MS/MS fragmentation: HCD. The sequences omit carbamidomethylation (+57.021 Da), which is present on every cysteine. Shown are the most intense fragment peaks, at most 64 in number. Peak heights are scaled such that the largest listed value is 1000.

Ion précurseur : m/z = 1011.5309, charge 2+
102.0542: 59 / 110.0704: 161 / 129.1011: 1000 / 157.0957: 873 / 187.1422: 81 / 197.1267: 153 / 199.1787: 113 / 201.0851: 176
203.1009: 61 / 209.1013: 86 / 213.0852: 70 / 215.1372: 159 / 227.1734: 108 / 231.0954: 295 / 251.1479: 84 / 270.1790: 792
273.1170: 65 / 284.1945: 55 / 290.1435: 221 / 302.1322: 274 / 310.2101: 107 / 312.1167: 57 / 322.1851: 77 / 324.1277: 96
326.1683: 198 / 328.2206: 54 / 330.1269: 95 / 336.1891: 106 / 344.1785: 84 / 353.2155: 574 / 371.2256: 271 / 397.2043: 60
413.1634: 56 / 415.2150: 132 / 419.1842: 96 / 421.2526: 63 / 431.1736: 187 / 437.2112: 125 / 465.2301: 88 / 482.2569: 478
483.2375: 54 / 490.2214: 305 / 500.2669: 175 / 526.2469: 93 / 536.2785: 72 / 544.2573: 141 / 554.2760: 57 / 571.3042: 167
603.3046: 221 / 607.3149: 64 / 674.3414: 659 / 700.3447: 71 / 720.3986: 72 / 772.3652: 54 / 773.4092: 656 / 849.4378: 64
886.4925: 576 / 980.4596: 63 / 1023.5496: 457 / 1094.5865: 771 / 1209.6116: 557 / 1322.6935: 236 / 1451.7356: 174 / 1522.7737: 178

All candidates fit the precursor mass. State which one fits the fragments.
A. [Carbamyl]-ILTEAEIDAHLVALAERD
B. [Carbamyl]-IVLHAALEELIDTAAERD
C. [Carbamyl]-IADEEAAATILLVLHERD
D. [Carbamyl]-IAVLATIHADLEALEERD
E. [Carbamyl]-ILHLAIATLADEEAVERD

The answer is A, [Carbamyl]-ILTEAEIDAHLVALAERD.

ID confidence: secure, 99%
Interpreted peaks: y2 at 290.1435; y3 at 419.1842; y4 at 490.2214; y5 at 603.3046; y6 at 674.3414; y7 at 773.4092; y8 at 886.4925; y9 at 1023.5496; y10 at 1094.5865; y11 at 1209.6116; y12 at 1322.6935; y13 at 1451.7356; y14 at 1522.7737; b1 at 157.0957; b2 at 270.1790; b3 at 371.2256; b4 at 500.2669; b5 at 571.3042; b6 at 700.3447; y2-NH3 at 273.1170; b3-H2O at 353.2155; b4-H2O at 482.2569; a1 at 129.1011; int. LT-CO at 187.1422; int. LT-H2O at 197.1267; int. EA at 201.0851; int. TE-CO at 203.1009; int. AH at 209.1013; int. TE-H2O at 213.0852; int. LT at 215.1372; int. TE at 231.0954; int. HL at 251.1479; int. LVA at 284.1945; int. TEA at 302.1322; int. EAE-H2O at 312.1167; int. AHL at 322.1851; int. DAH at 324.1277; int. LTE-H2O at 326.1683; int. EAE at 330.1269; int. LTE at 344.1785; int. LTEA at 415.2150; int. AHLV at 421.2526; int. TEAE at 431.1736; int. IDAH at 437.2112; imm. E at 102.0542; imm. H at 110.0704